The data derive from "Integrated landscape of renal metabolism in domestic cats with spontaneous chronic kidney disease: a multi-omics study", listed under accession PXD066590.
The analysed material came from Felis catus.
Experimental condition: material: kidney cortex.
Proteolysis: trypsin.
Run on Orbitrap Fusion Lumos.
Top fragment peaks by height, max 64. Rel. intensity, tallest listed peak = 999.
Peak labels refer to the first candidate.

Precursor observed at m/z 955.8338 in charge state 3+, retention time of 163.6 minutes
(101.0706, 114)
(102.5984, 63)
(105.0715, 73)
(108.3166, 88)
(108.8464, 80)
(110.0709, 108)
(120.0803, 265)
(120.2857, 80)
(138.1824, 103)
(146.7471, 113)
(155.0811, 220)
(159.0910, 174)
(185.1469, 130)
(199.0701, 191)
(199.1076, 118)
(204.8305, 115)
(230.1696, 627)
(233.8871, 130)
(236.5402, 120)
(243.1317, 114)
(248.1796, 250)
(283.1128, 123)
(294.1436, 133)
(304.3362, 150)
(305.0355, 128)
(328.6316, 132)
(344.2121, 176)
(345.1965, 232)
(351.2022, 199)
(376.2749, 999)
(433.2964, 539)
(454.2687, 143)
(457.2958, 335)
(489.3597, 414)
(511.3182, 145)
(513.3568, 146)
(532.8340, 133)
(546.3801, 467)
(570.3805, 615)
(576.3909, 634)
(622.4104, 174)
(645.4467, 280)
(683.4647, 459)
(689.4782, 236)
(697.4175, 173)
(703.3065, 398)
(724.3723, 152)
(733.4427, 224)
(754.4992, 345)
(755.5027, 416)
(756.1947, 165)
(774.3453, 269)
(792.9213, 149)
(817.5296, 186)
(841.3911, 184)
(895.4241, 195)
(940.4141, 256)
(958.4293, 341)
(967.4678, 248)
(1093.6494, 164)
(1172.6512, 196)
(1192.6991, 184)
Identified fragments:
mz,ion
376.2749,y1 +K(tmt)
433.2964,y2 +G
546.3801,y3 +L
645.4467,y4 +V
345.1965,b1 +(tmt)-N(deam)
703.3065,b5
774.3453,b6 +A
958.4293,b8 +PS
940.4141,b8-H2O
159.0910,imm W
230.1696,tag ion
Assignment: (tmt)-N(deam)GEGDAPSPPTPVDLELDWVLGK(tmt) (probable, 85%)
Chemical formula: C123[13C]8H203N27[15N]2O42
Theoretical neutral mass: 2864.4850 Da
Explained intensity: 32%
Taxon: Felis catus
Order not fixed by the main ion series: G2-D5, P7-S8, P9-W19